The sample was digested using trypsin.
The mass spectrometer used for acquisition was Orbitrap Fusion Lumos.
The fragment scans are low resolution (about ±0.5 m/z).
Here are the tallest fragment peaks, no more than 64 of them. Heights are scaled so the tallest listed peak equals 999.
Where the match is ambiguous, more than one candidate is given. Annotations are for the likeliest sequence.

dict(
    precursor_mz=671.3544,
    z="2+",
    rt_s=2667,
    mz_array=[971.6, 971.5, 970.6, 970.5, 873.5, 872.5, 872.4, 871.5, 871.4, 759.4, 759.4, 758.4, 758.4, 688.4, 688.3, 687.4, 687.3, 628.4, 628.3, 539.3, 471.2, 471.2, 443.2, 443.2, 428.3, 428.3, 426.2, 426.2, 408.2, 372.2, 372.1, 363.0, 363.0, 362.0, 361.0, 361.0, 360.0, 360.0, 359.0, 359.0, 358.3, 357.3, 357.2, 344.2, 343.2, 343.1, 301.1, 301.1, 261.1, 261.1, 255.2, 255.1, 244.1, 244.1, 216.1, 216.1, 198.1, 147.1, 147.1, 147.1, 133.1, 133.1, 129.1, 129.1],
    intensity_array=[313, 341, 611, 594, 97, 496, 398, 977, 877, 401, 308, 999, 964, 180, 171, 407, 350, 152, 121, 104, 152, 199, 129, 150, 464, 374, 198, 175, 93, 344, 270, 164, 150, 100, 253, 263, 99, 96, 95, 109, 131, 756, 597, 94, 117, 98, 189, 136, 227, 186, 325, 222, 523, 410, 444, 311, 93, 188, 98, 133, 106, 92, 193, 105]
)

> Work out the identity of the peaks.
147.1	y1 +K
357.3	y3 +PI
428.3	y4 +A
687.4	y7 +GSD
758.4	y8 +A
871.5	y9 +I
970.6	y10 +V
129.1	b2 +AG
244.1	b3 +D
372.2	b4 +Q
471.2	b5 +V
216.1	a3
443.2	a5
358.3	y3 M+1
688.3	y7 M+1
759.4	y8 M+1
872.4	y9 M+1
971.5	y10 M+1

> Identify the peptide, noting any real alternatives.
AGDQVIAGSDAPIK, probability 0.99